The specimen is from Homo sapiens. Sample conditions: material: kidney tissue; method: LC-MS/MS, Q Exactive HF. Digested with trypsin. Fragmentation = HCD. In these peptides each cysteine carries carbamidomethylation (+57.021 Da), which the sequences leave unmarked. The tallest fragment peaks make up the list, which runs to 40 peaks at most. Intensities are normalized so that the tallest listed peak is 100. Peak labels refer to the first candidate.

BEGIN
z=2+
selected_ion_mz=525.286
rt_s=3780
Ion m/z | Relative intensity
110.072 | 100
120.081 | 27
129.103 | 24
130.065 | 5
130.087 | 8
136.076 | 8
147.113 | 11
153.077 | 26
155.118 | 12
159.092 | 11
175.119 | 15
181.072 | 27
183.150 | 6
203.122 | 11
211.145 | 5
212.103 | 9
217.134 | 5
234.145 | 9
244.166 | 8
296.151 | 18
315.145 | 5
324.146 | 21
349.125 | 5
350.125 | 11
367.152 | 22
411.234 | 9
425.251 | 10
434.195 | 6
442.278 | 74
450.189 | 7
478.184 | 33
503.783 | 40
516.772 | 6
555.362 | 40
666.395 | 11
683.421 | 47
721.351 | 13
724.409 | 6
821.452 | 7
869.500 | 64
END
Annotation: 110.072 (immonium H), 442.278 (y4+), 869.500 (y7+), 683.421 (y6+), 555.362 (y5+), 478.184 (b3-NH3+), 181.072 (b1+), 153.077 (a1+), 367.152 (b2+), 175.119 (y1+), 666.395 (y6-NH3+), 159.092 (immonium W), 425.251 (y4-NH3+), 183.150 (int(IP-CO)), 516.772 (p-NH3++), 315.145 (int(WQ)), 211.145 (int(IP))
Potential peptides:
* [+43.0058]-HWQIPLGR, probability 99%
Molecular formula: C48H72N16O11; Cleavages seen: 5 of 7; Protein's organism: Homo sapiens; Observed mass: 1048.557 Da; Stretches of unproven order: P5-G7